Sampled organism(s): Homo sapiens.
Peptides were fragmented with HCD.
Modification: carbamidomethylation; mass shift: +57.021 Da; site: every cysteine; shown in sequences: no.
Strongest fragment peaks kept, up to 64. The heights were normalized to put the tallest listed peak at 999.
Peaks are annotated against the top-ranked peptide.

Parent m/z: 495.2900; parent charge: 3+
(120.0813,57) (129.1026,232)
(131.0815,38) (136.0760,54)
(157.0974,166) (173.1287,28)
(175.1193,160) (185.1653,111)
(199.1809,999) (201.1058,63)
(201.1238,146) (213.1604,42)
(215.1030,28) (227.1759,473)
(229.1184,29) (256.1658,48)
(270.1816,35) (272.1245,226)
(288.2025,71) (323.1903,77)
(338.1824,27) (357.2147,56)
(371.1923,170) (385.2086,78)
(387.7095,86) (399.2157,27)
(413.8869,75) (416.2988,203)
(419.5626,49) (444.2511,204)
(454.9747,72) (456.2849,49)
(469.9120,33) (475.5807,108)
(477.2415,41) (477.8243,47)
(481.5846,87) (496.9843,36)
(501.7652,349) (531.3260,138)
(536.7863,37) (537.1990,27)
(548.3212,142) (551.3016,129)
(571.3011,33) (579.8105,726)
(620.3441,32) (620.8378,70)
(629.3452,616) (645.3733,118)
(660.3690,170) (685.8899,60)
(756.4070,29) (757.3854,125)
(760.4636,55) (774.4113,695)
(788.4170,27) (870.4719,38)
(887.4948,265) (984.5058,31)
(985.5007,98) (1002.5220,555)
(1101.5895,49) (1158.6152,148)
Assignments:
  175.1193 y1 +R
  288.2025 y2 +L
  416.2988 y3 +K
  531.3260 y4 +D
  660.3690 y5 +E
  774.4113 y6 +N
  387.7095 y6++
  887.4948 y7 +I
  444.2511 y7++
  1002.5220 y8 +D
  501.7652 y8++
  1101.5895 y9 +V
  551.3016 y9++
  1158.6152 y10 +G
  579.8105 y10++
  629.3452 y11++ +V
  685.8899 y12++ +L
  227.1759 b2 +LL
  756.4070 y6-H2O
  757.3854 y6-NH3
  870.4719 y7-NH3
  984.5058 y8-H2O
  985.5007 y8-NH3
  571.3011 y10-NH3++
  620.3441 y11-H2O++
  620.8378 y11-NH3++
  199.1809 a2
  129.1026 int VG-CO
  157.0974 int VG
  185.1653 int LV-CO
  201.1238 int DI-CO
  213.1604 int LV
  215.1030 int VD
  229.1184 int DI
  256.1658 int VGV
  270.1816 int LVG
  272.1245 int GVD
  357.2147 int DKL
  371.1923 int VGVD
  385.2086 int GVDI
Ranked matches: {"LLVGVDINEDKLR": "firm"}
Modifications: none | Chemical formula: C65H114N18O21 | Monoisotopic mass: 1482.8406 Da | Precursor mass error: +5.1 ppm | Protein: Small RNA 2'-O-methyltransferase (HENMT1, Q5T8I9) | Taxon: Homo sapiens | Precursor neutral mass: 1482.848 Da | Order taken from the database: none